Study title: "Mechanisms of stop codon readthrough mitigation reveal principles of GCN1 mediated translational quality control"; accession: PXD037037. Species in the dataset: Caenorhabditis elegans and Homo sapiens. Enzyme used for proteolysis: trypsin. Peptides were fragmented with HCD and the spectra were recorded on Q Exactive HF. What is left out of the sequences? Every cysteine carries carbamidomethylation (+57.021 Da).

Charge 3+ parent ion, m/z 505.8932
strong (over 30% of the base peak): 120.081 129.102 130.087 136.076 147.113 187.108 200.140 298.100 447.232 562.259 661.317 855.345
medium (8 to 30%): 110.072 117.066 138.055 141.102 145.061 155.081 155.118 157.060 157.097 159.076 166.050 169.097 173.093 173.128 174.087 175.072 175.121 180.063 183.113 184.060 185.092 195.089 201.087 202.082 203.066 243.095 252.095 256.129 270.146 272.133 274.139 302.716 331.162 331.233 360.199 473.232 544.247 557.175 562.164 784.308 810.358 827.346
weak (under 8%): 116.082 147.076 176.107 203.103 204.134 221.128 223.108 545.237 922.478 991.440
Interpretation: NICHGSDAVDSANR (confidence 99%)
Chemical formula: C58H94N22O24S | Monoisotopic mass: 1514.6532 Da | From protein: Nucleoside diphosphate kinase (ndk-1, Q93576) | Protein positions: 115-128 | Species: Caenorhabditis elegans | Precursor neutral mass: 1514.658 Da | Order not fixed by the main ion series: N1-H4, G5-D7, A12-N13
Peak labels:
ion	m/z
immonium H	110.072
y1	175.121
a2	200.140
y2-NH3	272.133
y6 2+	331.162
y3	360.199
y4	447.232
y5-H2O	544.247
y5-NH3	545.237
y5	562.259
y6	661.317
b7	784.308
a8	827.346
b8	855.345
y10	991.440